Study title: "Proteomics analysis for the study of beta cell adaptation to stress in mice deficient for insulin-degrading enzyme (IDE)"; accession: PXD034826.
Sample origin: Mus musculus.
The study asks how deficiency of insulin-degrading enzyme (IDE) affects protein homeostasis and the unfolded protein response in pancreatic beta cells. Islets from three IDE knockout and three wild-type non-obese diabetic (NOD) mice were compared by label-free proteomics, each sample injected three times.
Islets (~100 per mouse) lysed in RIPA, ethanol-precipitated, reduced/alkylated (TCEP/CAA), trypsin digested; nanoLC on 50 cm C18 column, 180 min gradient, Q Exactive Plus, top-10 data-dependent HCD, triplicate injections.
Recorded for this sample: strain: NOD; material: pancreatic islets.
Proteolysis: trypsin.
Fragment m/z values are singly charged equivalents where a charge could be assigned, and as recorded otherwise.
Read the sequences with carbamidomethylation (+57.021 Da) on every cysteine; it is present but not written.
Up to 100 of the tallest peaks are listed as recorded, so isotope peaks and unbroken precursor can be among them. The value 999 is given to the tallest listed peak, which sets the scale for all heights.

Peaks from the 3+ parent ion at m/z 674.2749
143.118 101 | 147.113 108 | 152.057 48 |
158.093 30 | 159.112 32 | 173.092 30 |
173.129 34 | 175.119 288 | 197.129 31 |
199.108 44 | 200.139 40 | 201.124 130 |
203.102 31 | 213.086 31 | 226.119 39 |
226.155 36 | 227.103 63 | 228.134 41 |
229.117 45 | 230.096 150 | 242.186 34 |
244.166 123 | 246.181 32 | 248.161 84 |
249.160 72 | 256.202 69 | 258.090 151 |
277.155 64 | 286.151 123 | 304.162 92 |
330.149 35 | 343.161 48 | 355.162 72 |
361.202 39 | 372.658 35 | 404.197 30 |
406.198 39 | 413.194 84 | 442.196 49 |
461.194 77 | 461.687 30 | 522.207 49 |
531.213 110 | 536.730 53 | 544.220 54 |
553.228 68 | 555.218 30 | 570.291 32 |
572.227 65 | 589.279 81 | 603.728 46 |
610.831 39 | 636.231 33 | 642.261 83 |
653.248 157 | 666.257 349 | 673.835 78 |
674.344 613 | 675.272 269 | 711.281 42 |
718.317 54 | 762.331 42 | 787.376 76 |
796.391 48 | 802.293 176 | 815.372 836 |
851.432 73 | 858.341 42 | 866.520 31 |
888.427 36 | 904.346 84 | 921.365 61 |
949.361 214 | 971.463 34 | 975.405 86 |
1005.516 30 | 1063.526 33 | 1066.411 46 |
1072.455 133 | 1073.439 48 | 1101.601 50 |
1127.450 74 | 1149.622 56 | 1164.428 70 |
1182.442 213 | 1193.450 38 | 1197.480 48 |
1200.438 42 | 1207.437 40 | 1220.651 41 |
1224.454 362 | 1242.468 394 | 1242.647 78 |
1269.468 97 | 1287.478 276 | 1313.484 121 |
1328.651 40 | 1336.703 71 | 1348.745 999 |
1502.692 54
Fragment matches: 147.113 y1, 244.166 y2, 404.197 y3, 589.279 y5, 718.317 y6, 815.372 y7, 975.405 y8, 1072.455 y9, 536.730 y9++, 413.194 b3, 642.261 b5, 802.293 b6, 949.361 b7, 603.728 b9++, 226.155 y2-H2O, 921.365 a7, 355.162 int. PEQ
First choice: FQHNDCFPCPEQGCPK
Probability: 0.99
PTMs: only the fixed ones
Molecular formula: C85H121N25O27S3
Mass error: +0.1 ppm
Share of listed intensity explained: 22%
Bonds covered: 11 of 15
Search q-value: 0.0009
From protein: Pancreatic lipase-related protein 2 (Pnliprp2, P17892)
Residues: 323-338
Order taken from the database: F1-H3, N4-D5, Q12-G13